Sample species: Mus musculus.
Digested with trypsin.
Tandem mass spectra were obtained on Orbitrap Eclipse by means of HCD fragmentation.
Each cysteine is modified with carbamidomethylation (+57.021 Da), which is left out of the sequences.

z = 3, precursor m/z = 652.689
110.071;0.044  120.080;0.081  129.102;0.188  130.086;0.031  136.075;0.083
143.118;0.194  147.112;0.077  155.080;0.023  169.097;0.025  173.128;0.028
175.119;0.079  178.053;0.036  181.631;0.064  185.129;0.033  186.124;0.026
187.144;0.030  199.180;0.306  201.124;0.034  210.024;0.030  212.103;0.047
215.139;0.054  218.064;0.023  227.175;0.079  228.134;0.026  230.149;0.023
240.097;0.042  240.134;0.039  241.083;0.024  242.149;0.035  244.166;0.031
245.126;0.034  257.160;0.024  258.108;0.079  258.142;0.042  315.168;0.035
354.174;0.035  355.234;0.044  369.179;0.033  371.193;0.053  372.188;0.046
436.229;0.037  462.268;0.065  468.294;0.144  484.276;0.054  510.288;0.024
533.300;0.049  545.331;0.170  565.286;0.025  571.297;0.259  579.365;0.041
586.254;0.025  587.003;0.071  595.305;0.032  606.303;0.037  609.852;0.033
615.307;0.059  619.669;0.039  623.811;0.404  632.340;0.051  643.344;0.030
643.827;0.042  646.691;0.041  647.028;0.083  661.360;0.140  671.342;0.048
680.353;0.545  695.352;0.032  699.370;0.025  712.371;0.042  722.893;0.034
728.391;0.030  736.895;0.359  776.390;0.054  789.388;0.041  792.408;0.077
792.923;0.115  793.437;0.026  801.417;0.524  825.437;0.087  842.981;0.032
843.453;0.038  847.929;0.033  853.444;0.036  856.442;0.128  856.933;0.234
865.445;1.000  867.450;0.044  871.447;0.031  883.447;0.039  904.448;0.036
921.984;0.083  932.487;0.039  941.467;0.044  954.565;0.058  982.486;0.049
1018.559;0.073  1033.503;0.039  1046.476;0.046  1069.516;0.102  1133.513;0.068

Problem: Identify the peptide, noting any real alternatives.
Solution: {"LIQEILGREQDQATVSR": "99%"}

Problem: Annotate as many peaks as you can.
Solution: 175.12 y1, 462.27 y4, 533.30 y5, 661.36 y6, 776.39 y7, 904.45 y8, 595.31 y10²⁺, 623.81 y11²⁺, 680.35 y12²⁺, 736.90 y13²⁺, 801.42 y14²⁺, 865.45 y15²⁺, 921.98 y16²⁺, 227.18 b2, 355.23 b3, 484.28 b4, 245.13 y2-NH3, 671.34 y12-H2O²⁺, 792.41 y14-H2O²⁺, 856.44 y15-H2O²⁺, 856.93 y15-NH3²⁺, 199.18 a2, 646.69 precursor-H2O³⁺, 173.13 int TV-CO, 201.12 int TV, 240.10 int QE-H2O, 242.15 int IQ, 258.11 int QE, 371.19 int IQE, 647.03 precursor-H2O³⁺ iso1

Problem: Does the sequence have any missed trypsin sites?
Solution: The sequence shows 1: after R8.

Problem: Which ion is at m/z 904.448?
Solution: Peak m/z 904.448 -> y8: the last 8 residues (QDQATVSR), charge 1+.